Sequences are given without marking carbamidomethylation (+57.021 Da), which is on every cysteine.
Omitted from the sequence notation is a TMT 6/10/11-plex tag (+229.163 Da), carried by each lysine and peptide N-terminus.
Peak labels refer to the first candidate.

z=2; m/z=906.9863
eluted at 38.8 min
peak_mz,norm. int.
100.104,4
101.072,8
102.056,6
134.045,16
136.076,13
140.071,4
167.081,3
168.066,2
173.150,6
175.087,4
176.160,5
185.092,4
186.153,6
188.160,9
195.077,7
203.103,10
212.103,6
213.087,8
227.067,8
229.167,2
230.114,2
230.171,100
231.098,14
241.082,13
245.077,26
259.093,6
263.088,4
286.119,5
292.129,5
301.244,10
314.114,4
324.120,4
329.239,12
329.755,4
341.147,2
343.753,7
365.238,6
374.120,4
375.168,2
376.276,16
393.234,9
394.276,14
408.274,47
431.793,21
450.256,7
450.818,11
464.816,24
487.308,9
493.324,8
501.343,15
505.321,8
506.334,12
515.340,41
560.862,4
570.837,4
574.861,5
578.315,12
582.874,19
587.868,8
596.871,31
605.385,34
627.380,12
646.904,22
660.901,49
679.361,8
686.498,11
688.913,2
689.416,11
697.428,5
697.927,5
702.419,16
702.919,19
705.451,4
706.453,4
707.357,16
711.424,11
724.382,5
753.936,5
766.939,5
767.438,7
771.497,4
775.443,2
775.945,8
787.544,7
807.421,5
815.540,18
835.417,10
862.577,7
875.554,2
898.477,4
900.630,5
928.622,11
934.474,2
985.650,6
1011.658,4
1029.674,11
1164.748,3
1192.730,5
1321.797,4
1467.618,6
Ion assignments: imm Q (101.072), imm E (102.056), y1 (134.045), imm Y (136.076), cleaved tag (230.171), y2-H2O (245.077), y2 (263.088), a1 (301.244), b1 (329.239), y3-H2O (374.120), b5-H2O 2+ (506.334), b5 2+ (515.340), b6-H2O 2+ (587.868), b6 2+ (596.871), b7 2+ (660.901), b2 (686.498), b8-H2O 2+ (702.419), b8-NH3 2+ (702.919), b8 2+ (711.424), b9-H2O 2+ (766.939), b9-NH3 2+ (767.438), b9 2+ (775.945), a3 (787.544), b3 (815.540), parent-NH3 2+ (898.477), a4 (900.630), b4 (928.622), b5-H2O (1011.658), b5 (1029.674), a6 (1164.748), b6 (1192.730)
Peptide call: VKELTYQTEED, 99%
Modified residues: only the fixed ones | Chemical formula: C74[13C]8H131N15[15N]2O28 | Calculated mass: 1811.9559 Da | Intensity explained: 46% | Peptide ends: one end was not made by the enzyme

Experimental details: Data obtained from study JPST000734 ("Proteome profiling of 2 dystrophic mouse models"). Taxonomy: Mus musculus. Enzyme: trypsin. Fragmentation by HCD; spectra measured on Q Exactive.